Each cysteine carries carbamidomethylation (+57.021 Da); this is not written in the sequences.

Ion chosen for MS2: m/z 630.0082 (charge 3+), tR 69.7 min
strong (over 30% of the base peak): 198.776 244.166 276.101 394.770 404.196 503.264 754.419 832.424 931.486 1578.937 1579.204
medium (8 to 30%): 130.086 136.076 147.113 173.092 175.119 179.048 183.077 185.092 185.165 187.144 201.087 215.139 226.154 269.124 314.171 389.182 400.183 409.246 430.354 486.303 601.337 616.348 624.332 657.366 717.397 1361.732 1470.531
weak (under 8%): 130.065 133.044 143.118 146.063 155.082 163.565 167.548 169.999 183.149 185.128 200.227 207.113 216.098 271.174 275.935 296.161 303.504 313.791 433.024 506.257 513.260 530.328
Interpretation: EALLGGTTTIVDTIVCPK - 99%
PTMs: only the fixed ones; Error: +0.2 ppm; Share of listed intensity explained: 37%; Bond coverage: 10 of 17; Stretches of unproven order: E1-A2, L4-I10
Peak annotations: {"130.086": "y1-NH3", "133.044": "Imm-C(cam)", "147.113": "y1", "173.092": "a2", "183.077": "b2-H2O", "201.087": "b2", "216.098": "int(GGT)", "226.154": "y2-H2O", "244.166": "y2", "296.161": "b3-H2O", "314.171": "b3", "404.196": "y3", "409.246": "b4-H2O", "503.264": "y4", "616.348": "y5", "624.332": "prec-NH3³⁺", "717.397": "y6", "832.424": "y7", "931.486": "y8"}

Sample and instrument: The sample material stems from Schistosoma mansoni. The proteins were cleaved with trypsin.